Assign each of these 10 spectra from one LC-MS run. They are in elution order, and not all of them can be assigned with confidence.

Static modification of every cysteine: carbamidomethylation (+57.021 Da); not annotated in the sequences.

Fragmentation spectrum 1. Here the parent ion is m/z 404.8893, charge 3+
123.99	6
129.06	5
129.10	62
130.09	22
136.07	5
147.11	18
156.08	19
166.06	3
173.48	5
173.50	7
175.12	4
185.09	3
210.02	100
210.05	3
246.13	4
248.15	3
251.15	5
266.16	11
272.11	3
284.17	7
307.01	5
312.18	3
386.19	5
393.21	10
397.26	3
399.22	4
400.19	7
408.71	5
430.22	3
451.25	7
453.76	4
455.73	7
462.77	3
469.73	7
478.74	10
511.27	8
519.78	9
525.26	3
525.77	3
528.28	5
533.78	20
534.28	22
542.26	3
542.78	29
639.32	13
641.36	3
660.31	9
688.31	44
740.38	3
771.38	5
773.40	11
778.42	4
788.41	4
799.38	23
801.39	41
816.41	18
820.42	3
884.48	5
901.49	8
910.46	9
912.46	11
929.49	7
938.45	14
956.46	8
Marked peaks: nothing assigned
Proposed sequence: no peptide assigned

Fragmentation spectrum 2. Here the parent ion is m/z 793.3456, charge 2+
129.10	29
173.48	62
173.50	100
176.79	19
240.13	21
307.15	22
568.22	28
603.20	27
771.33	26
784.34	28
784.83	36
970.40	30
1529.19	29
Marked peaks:
- 307.15: y2
- 568.22: y4
- 970.40: y8
- 129.10: y1-H2O
- 240.13: b2-H2O
- 784.34: precursor-H2O++
- 784.83: precursor-NH3++
Proposed sequence: KEGTAESDTVCTCK
Reliability: toss-up

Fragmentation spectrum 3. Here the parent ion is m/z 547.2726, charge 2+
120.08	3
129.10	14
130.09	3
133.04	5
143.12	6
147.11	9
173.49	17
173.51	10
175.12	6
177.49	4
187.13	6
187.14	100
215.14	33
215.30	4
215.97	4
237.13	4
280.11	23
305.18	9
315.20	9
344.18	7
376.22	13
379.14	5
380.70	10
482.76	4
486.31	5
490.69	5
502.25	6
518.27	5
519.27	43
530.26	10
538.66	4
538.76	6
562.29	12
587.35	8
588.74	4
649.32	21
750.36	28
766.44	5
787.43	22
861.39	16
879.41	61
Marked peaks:
- 147.11: y1
- 305.18: y3
- 376.22: y4
- 562.29: y6
- 649.32: y7
- 750.36: y8
- 879.41: y9
- 215.14: b2
- 344.18: b3
- 129.10: y1-H2O
- 130.09: y1-NH3
- 861.39: y9-H2O
- 187.14: a2
- 538.76: precursor-NH3++
Proposed sequence: TLETSGEAGTK
Reliability: near certain
Theoretical neutral mass: 1092.5299 Da; Precursor mass error: +0.7 ppm; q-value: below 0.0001; Protein: BLOC-2 complex member HPS6 (Hps6, Q8BLY7)

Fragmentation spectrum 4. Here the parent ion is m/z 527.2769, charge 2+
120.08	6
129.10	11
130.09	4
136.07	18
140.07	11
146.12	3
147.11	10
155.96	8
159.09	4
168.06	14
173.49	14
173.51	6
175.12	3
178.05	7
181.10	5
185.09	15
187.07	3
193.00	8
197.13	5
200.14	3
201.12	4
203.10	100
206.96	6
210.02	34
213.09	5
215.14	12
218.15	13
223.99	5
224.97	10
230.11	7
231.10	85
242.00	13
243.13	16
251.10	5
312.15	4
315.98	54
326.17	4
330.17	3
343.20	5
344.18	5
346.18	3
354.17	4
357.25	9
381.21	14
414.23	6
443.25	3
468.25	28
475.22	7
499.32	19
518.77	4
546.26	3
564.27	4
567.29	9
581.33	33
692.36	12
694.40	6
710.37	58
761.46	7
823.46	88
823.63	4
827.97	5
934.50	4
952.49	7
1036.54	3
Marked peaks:
- 147.11: y1
- 218.15: y2
- 381.21: y3
- 468.25: y4
- 581.33: y5
- 710.37: y6
- 823.46: y7
- 952.49: y8
- 231.10: b2
- 344.18: b3
- 129.10: y1-H2O
- 130.09: y1-NH3
- 200.14: y2-H2O
- 201.12: y2-NH3
- 692.36: y6-H2O
- 934.50: y8-H2O
- 213.09: b2-H2O
- 326.17: b3-H2O
- 203.10: a2
- 518.77: precursor-NH3++
- 215.14: internal-EI-CO
- 243.13: internal-EI
- 251.10: internal-SY
- 312.15: internal-ELS-H2O
- 330.17: internal-ELS
- 443.25: internal-IELS
- 136.07: immonium Y
Proposed sequence: TEIELSYAK
Reliability: near certain
Theoretical neutral mass: 1052.5390 Da; Precursor mass error: +0.2 ppm; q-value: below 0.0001; Protein: Formin-binding protein 1 (Fnbp1, Q80TY0)

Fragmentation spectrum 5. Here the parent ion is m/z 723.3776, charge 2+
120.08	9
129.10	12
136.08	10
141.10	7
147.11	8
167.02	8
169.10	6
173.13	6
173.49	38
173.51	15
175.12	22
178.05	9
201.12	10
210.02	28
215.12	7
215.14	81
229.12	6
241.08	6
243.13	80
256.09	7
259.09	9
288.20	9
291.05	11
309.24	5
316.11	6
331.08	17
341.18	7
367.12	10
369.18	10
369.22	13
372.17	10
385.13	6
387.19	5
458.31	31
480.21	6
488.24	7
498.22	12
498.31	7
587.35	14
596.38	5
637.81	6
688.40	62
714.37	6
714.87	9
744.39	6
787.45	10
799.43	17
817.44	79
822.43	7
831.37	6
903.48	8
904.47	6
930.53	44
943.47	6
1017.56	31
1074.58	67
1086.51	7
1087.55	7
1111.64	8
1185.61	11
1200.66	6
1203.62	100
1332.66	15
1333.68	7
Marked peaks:
- 175.12: y1
- 288.20: y2
- 458.31: y4
- 587.35: y5
- 688.40: y6
- 817.44: y7
- 930.53: y8
- 1017.56: y9
- 1074.58: y10
- 1203.62: y11
- 1332.66: y12
- 243.13: b2
- 372.17: b3
- 799.43: y7-H2O
- 1185.61: y11-H2O
- 498.22: b5-H2O
- 215.14: a2
- 714.37: precursor-H2O++
- 714.87: precursor-NH3++
- 173.13: internal-SL-CO
- 201.12: internal-SL
- 259.09: internal-EE
- 316.11: internal-EEG
- 387.19: internal-EGSL
Proposed sequence: IEEGSLETEGLLR
Reliability: near certain
Theoretical neutral mass: 1444.7409 Da; Precursor mass error: -0.2 ppm; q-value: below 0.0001; Protein: Rho GTPase-activating protein 18 (Arhgap18, Q8K0Q5)

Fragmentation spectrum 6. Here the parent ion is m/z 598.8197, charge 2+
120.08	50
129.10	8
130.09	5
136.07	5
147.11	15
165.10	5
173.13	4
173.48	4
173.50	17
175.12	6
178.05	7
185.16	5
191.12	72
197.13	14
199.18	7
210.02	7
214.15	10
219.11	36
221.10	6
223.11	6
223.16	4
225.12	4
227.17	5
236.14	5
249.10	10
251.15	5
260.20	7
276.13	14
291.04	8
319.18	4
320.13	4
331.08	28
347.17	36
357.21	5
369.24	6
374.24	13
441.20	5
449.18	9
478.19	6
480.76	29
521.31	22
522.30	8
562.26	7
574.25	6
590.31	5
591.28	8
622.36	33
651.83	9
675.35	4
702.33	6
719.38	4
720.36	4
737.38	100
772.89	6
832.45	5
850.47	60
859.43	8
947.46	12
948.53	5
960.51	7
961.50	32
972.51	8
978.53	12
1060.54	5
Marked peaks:
- 147.11: y1
- 948.53: y8
- 249.10: b2
- 320.13: b3
- 449.18: b4
- 562.26: b5
- 675.35: b6
- 129.10: y1-H2O
- 130.09: y1-NH3
- 357.21: y3-H2O
- 221.10: a2
- 590.31: precursor-NH3++
- 120.08: immonium F
Proposed sequence: (pyro)-QHAEILFLDK
Reliability: very likely
Theoretical neutral mass: 1195.6237 Da; Precursor mass error: +0.9 ppm; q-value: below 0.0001; Protein: DNA dC->dU-editing enzyme APOBEC-3 (Apobec3, Q99J72)

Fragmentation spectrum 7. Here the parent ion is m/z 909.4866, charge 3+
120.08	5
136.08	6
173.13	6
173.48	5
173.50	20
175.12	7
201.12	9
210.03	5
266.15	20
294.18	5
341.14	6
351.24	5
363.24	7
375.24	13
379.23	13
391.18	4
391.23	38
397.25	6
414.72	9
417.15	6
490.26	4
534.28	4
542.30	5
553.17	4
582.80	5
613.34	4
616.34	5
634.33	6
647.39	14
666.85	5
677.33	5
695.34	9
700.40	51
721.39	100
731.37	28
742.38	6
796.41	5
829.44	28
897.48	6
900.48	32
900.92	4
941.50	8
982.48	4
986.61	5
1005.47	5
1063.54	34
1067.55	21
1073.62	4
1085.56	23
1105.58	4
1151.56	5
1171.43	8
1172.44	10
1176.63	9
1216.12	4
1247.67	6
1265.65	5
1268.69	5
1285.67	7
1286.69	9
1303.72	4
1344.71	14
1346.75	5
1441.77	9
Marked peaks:
- 175.12: y1
- 375.24: y3
- 490.26: y4
- 700.40: y6
- 829.44: y7
- 900.48: y8
- 1063.54: y9
- 1176.63: y10
- 1247.67: y11
- 1344.71: y12
- 1441.77: y13
- 721.39: y13++
- 201.12: b2
- 1285.67: b13
- 173.13: a2
- 266.15: internal-PPA
- 294.18: internal-VPP
- 341.14: internal-PQD
- 379.23: internal-PPAL
- 391.23: internal-VPPP
- 542.30: internal-PPALY
- 613.34: internal-PPALYA
- 616.34: internal-PPPVPQ
- 136.08: immonium Y
Proposed sequence: TVPPPVPQDPLGSPPALYAEPLDSLR
Reliability: very likely
Theoretical neutral mass: 2725.4327 Da; Precursor mass error: +1.9 ppm; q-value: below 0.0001; Protein: Docking protein 1 (Dok1, P97465)

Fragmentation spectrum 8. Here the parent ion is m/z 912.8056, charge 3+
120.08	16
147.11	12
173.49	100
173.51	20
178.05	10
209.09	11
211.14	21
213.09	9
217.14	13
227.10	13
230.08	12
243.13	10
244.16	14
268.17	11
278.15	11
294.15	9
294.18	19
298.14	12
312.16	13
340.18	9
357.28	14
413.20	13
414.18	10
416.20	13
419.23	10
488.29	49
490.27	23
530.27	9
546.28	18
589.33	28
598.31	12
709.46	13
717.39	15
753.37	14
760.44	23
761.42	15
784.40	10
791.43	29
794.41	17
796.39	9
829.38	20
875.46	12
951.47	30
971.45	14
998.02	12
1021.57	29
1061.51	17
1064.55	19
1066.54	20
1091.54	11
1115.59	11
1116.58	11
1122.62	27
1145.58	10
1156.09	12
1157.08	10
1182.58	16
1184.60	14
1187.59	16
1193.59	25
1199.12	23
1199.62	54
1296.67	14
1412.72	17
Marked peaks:
- 147.11: y1
- 278.15: y2
- 488.29: y4
- 589.33: y5
- 791.43: y7
- 951.47: y8
- 1064.55: y9
- 1193.59: y10
- 1199.12: y21++
- 227.10: b2
- 340.18: b3
- 209.09: b2-H2O
- 419.23: b4-H2O
- 490.27: b5-H2O
- 1115.59: b10-H2O
- 1412.72: b13-H2O
- 268.17: internal-PAV
- 298.14: internal-PEA
- 414.18: internal-FHE
- 120.08: immonium F
- 1199.62: y21++ isotope
Proposed sequence: EPIPAVLFHEPEAIELCTTTPLMK
Reliability: very likely
Theoretical neutral mass: 2735.3914 Da; Precursor mass error: +1.3 ppm; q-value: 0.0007; Protein: PTB-containing, cubilin and LRP1-interacting protein (Pid1, Q3UBG2)

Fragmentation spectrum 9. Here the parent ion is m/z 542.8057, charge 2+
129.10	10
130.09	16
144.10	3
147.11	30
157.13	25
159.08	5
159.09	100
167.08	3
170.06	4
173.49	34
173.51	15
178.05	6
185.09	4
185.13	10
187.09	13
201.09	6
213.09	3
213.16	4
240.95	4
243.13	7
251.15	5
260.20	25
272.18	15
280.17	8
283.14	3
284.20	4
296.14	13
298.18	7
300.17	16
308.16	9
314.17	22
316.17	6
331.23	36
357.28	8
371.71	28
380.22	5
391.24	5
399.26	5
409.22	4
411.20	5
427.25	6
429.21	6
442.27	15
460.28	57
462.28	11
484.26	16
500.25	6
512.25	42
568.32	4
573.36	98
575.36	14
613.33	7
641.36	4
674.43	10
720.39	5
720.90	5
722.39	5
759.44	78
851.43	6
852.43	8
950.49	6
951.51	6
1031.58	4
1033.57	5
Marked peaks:
- 147.11: y1
- 260.20: y2
- 331.23: y3
- 460.28: y4
- 573.36: y5
- 759.44: y6
- 380.22: y6++
- 213.09: b2
- 512.25: b4
- 129.10: y1-H2O
- 130.09: y1-NH3
- 442.27: y4-H2O
- 371.71: y6-NH3++
- 308.16: b3-H2O
- 185.09: a2
- 298.18: a3
- 484.26: a4
- 201.09: internal-EA
- 243.13: internal-LE
- 272.18: internal-IW-CO
- 300.17: internal-IW
- 314.17: internal-LEA
- 411.20: internal-WLE-H2O
- 429.21: internal-WLE
- 500.25: internal-WLEA
- 159.09: immonium W
Proposed sequence: (pyro)-QTIWLEALK
Reliability: near certain
Theoretical neutral mass: 1083.5964 Da; Precursor mass error: +0.4 ppm; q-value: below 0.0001; Protein: Interferon-gamma-inducible GTPase 10 (Gm12250, Q0GUM3)
Further peaks fit a co-eluting peptide: ALTGHLEEVVLAMLK [z=3] - b2 185.13, y3 391.24, y4 462.28, y5 575.36, y6 674.43, b9 950.49, y9 1031.58

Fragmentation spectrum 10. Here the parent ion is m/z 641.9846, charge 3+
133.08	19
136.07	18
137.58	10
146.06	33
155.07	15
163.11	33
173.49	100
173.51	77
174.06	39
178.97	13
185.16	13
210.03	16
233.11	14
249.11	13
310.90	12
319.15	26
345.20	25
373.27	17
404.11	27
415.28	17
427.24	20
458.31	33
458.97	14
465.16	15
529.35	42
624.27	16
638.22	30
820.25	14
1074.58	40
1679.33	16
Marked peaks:
- 458.31: y4
- 529.35: y5
- 1074.58: y10
- 174.06: b1
- 404.11: b3
- 638.22: b5
- 146.06: a1
- 465.16: internal-DDYA
- 136.07: immonium Y
Proposed sequence: (ac)-MDDYAVLSDTELAAVLR
Reliability: very likely
Theoretical neutral mass: 1922.9295 Da; Precursor mass error: +1.3 ppm; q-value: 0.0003; Protein: Emerin (Emd, O08579)

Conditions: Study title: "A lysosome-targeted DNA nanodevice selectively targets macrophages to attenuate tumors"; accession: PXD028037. The specimen is from Mus musculus. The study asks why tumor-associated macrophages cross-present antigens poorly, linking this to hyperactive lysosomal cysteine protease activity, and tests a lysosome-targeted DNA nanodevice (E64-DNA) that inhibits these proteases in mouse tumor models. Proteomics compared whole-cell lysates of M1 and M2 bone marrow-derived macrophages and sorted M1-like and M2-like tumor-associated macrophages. Digestion protease: trypsin. Setup: Orbitrap Fusion Lumos, HCD.